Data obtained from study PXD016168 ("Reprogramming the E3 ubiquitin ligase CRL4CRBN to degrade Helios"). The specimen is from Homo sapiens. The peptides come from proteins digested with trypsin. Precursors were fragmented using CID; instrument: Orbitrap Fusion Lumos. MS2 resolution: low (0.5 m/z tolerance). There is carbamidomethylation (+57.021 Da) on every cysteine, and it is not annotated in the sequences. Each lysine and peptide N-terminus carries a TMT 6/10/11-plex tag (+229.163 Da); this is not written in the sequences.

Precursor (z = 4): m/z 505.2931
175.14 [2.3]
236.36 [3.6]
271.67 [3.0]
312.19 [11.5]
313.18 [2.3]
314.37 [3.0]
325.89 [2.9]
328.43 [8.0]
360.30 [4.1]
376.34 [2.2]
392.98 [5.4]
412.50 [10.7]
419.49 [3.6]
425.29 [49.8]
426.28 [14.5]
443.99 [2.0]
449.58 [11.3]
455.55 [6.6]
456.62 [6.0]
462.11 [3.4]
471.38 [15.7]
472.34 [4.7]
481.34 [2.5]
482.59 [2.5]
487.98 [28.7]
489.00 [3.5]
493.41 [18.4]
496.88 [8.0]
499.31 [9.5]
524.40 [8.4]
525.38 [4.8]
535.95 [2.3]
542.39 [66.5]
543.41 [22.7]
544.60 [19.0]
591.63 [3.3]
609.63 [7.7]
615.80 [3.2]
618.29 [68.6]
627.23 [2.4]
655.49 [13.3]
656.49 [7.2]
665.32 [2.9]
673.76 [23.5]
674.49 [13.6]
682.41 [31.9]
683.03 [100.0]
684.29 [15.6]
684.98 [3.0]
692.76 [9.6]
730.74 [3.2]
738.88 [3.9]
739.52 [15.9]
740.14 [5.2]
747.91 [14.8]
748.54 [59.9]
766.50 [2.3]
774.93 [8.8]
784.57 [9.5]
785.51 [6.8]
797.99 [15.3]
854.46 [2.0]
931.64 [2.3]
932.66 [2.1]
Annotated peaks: 175.14 [y1]; 312.19 [y2]; 425.29 [y3]; 524.40 [y4]; 419.49 [y7++]; 487.98 [y8++]; 618.29 [y10++]; 412.50 [y10+++]; 682.41 [y11++]; 471.38 [b2]; 542.39 [b3]; 655.49 [b4]; 328.43 [b4++]; 784.57 [b5]; 931.64 [b6]; 591.63 [b8++]; 684.29 [b10++]; 747.91 [b11++]; 426.28 [y3 iso1]; 472.34 [b2 iso1]; 543.41 [b3 iso1]; 656.49 [b4 iso1]
Peptide candidates:
1. LQALEFLHANQVIHR, probability 99%
PTMs: only the fixed ones
Elemental formula: C89[13C]4H149N26[15N]O23
Calculated monoisotopic mass: 2017.1424 Da
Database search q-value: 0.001
From protein: Serine/threonine-protein kinase PAK 2 (PAK2, Q13177)
Peptide ends: one end was not made by the enzyme
Residues the ladder does not order: L1-Q2, A9-N10